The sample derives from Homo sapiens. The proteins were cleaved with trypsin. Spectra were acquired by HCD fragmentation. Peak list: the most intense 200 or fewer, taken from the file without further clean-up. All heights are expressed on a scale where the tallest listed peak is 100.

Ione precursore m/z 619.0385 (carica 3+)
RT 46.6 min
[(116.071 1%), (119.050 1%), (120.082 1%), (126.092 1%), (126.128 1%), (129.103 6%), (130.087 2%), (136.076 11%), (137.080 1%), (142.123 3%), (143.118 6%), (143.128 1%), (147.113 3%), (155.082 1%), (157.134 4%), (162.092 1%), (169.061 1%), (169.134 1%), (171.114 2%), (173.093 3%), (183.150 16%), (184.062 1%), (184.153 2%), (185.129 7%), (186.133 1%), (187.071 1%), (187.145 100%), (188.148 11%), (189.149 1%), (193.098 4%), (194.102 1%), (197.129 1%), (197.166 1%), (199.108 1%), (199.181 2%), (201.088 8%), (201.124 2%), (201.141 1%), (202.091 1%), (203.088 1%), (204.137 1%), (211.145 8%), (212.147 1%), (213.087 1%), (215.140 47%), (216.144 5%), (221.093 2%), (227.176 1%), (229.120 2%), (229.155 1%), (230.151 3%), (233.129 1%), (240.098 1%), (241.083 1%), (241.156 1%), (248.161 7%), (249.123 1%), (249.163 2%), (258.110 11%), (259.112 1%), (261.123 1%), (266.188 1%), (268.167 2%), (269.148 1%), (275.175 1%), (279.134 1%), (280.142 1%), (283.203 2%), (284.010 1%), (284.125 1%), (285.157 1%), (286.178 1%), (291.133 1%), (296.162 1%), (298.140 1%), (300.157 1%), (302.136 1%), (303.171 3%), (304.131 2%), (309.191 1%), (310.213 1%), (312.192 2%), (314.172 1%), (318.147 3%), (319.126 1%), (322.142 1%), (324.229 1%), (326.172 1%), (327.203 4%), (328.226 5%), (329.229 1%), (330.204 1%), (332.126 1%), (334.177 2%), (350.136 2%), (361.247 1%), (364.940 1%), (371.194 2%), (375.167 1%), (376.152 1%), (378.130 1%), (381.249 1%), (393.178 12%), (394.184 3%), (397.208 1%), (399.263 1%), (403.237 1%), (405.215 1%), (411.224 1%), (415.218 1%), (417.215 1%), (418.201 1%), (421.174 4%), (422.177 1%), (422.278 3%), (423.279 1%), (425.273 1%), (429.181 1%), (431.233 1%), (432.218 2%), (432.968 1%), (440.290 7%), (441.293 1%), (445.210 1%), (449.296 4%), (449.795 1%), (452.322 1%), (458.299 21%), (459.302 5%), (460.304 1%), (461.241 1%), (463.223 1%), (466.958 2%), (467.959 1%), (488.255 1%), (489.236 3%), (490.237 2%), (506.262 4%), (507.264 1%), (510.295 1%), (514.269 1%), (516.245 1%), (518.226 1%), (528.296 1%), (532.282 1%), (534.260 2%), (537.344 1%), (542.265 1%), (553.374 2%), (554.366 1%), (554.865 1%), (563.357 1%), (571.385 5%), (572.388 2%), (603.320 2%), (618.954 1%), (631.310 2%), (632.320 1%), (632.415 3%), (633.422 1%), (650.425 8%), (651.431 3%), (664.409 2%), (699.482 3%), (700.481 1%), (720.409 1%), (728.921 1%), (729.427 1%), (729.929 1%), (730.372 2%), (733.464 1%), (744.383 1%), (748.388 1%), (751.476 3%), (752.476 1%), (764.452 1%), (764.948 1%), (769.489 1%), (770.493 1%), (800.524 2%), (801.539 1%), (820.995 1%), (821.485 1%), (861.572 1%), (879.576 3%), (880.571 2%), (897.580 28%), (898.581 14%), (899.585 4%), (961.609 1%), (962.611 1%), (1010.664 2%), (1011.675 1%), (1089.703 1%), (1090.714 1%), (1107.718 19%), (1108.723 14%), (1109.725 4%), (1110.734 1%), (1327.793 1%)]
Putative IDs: {"TLIAEGYPIPTKLPLTK": "very strong, 99%"}
Theoretical neutral mass: 1854.0866 Da; Matched intensity: 80%; Cleavages seen: 14 of 16; Protein match: Cyclic AMP-responsive element-binding protein 3-like protein 1 (CREB3L1, Q96BA8); Species: Homo sapiens
Fragment ions: y2-NH3++ at 116.071 | y1-H2O+ at 129.103 | y1-NH3+ at 130.087 | imm Y at 136.076 | imm Y iso1 at 137.080 | y1+ at 147.113 | int(IA-CO) at 157.134 | int(EG-H2O) at 169.061 | int(PT-CO) at 171.114 | int(AE-CO) at 173.093 | int(PI-CO) at 183.150 | int(PI-CO) iso1 at 184.153 | int(IA) at 185.129 | int(IA) iso1 at 186.133 | int(EG) at 187.071 | a2+ at 187.145 | a2+ iso1 at 188.148 | a2+ iso2 at 189.149 | int(GY-CO) at 193.098 | int(GY-CO) iso1 at 194.102 | b2-H2O+ at 197.129 | int(PT) at 199.108 | int(LI-CO) at 199.181 | int(AE) at 201.088 | int(AE) iso1 at 202.091 | int(PI) at 211.145 | int(PI) iso1 at 212.147 | b2+ at 215.140 | b2+ iso1 at 216.144 | int(GY) at 221.093 | int(LI) at 227.176 | y2-H2O+ at 230.151 | int(YP-CO) at 233.129 | int(AEG-H2O) at 240.098 | y2+ at 248.161 | y2+ iso1 at 249.163 | int(AEG) at 258.110 | int(AEG) iso1 at 259.112 | int(YP) at 261.123 | int(IAE-H2O) at 296.162 | int(PTK-H2O) at 309.191 | b3-H2O+ at 310.213 | int(IPT) at 312.192 | int(IAE) at 314.172 | int(GYP) at 318.147 | int(LPL) at 324.229 | int(PTK) at 327.203 | b3+ at 328.226 | b3+ iso1 at 329.229 | int(EGY-H2O) at 332.126 | int(EGY) at 350.136 | y3+ at 361.247 | int(IAEG) at 371.194 | b4-H2O+ at 381.249 | b4+ at 399.263 | int(AEGY) at 421.174 | int(AEGY) iso1 at 422.177 | int(GYPI) at 431.233 | y4-H2O+ at 440.290 | y4-H2O+ iso1 at 441.293 | y8++ at 449.296 | y8++ iso1 at 449.795 | int(KLPL) at 452.322 | y4+ at 458.299 | y4+ iso1 at 459.302 | y4+ iso2 at 460.304 | b5-H2O+ at 510.295 | int(PIPTK) at 537.344 | y5-H2O+ at 553.374 | y10++ at 554.366 | y10++ iso1 at 554.865 | y5+ at 571.385 | y5+ iso1 at 572.388 | int(PIPTKL) at 650.425 | int(PIPTKL) iso1 at 651.431 | y12++ at 664.409 | y6+ at 699.482 | y6+ iso1 at 700.481 | y13-NH3++ at 720.409 | y13++ at 728.921 | b7-H2O+ at 730.372 | b7+ at 748.388 | y14++ at 764.452 | y14++ iso1 at 764.948 | y7+ at 800.524 | y15++ at 820.995 | y8-H2O+ at 879.576 | y8+ at 897.580 | y8+ iso1 at 898.581 | y8+ iso2 at 899.585 | y9+ at 1010.664 | y9+ iso1 at 1011.675 | y10-H2O+ at 1089.703 | y10-H2O+ iso1 at 1090.714 | y10+ at 1107.718 | y10+ iso1 at 1108.723 | y10+ iso2 at 1109.725 | y10+ iso3 at 1110.734 | y12+ at 1327.793